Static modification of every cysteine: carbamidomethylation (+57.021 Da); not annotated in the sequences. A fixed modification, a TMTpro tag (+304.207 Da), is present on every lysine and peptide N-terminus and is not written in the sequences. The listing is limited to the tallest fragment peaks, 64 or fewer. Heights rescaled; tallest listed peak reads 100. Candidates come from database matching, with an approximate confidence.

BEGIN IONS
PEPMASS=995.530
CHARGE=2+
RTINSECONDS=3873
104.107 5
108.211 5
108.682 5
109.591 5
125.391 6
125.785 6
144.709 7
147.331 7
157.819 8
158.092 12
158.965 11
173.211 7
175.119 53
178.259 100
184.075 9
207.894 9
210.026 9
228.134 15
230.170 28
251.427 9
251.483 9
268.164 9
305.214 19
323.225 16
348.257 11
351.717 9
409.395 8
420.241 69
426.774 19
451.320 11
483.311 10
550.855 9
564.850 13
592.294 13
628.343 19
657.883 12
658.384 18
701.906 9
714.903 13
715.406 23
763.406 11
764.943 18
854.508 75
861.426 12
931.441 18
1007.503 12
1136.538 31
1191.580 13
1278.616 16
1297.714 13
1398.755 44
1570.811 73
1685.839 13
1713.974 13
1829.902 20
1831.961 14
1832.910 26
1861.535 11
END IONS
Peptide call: N(deam)GDTSVQEPLLNLER, 0.70 or anything else, 0.30
Ion assignments:
m/z 175.12: y1
m/z 854.51: y7
m/z 1297.71: y11
m/z 1398.76: y12
m/z 1570.81: y14
m/z 420.24: b1
m/z 592.29: b3
m/z 1007.50: b7
m/z 1136.54: b8
m/z 158.09: y1-17
m/z 861.43: b6-18
m/z 305.21: tag ion

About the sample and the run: Taxon: Mus musculus. Conditions of this sample: material: heart. Digested with trypsin. The mass spectrometer used was Orbitrap Fusion Lumos, with HCD as the fragmentation method.